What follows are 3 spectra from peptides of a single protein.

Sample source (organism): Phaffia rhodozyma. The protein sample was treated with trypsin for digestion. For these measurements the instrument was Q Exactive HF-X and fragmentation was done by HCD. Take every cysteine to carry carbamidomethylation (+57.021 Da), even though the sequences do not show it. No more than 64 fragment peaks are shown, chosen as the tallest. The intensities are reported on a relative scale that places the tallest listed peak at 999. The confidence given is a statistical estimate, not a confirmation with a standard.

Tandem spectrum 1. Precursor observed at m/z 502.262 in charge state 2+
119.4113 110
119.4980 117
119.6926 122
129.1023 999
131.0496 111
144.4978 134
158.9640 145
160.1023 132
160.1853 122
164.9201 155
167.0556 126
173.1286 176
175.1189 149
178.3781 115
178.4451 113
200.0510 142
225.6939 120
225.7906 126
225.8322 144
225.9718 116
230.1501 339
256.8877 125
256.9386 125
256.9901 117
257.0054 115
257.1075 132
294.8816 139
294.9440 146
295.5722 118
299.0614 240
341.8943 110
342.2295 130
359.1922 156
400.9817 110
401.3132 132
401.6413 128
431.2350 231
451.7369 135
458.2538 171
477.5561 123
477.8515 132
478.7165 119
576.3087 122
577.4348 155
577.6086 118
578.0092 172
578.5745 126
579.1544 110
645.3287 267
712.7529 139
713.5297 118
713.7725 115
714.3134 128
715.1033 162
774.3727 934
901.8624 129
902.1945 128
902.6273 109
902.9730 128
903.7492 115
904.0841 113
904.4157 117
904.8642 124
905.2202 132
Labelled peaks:
  175.12 y1
  431.24 y3
  645.33 y5
  774.37 y6
  451.74 y7²⁺
  230.15 b2
  359.19 b3
Leading candidate: TKEVDQQR (0.99)

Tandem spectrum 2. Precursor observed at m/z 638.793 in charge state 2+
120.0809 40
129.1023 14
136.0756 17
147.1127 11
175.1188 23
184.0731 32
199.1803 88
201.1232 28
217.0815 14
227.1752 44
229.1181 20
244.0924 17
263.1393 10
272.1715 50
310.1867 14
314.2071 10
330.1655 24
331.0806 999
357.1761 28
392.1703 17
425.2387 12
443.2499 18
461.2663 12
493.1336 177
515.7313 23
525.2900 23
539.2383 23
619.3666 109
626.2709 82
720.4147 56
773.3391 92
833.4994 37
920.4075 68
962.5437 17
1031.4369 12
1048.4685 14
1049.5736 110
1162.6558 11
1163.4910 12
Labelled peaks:
  175.12 y1
  392.17 y3
  539.24 y4
  626.27 y5
  773.34 y6
  920.41 y7
  1048.47 y8
  1163.49 y9
  229.12 b2
  357.18 b3
  1031.44 y8-NH3
  515.73 y8-H2O²⁺
  201.12 a2
  120.08 imm. F
Leading candidate: LDQFFSFCGR (0.99)

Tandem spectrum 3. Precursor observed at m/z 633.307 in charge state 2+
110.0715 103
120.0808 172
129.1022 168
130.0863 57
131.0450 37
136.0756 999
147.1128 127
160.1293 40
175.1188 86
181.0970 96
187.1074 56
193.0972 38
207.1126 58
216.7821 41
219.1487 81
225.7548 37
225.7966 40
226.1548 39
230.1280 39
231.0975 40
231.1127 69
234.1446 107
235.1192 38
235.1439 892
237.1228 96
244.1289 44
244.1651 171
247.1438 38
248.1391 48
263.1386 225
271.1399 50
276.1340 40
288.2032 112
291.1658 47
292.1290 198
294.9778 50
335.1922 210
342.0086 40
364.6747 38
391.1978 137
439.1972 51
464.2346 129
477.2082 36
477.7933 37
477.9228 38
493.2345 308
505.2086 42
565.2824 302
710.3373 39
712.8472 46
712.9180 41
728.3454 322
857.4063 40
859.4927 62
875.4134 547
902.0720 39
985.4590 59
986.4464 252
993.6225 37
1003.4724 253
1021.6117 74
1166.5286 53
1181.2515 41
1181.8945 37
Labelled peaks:
  147.11 y1
  234.14 y2
  335.19 y3
  464.23 y4
  565.28 y5
  728.35 y6
  364.67 y6²⁺
  875.41 y7
  1003.47 y8
  1166.53 y9
  263.14 b2
  391.20 b3
  129.10 y1-H2O
  130.09 y1-NH3
  710.34 y6-H2O
  857.41 y7-H2O
  985.46 y8-H2O
  986.45 y8-NH3
  493.23 y8-H2O²⁺
  235.14 a2
  231.10 int TE
  248.14 int QF-CO
  276.13 int QF
  292.13 int YQ
  439.20 int YQF
  120.08 imm. F
  136.08 imm. Y
Leading candidate: VYQFYTETSK (0.99)

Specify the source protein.
RNA recognition motif domain (A0A0F7SIF5).

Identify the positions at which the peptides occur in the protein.
LDQFFSFCGR (21-30), TKEVDQQR (175-182), VYQFYTETSK (204-213).

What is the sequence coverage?
10% of the protein: 28 of 268 residues.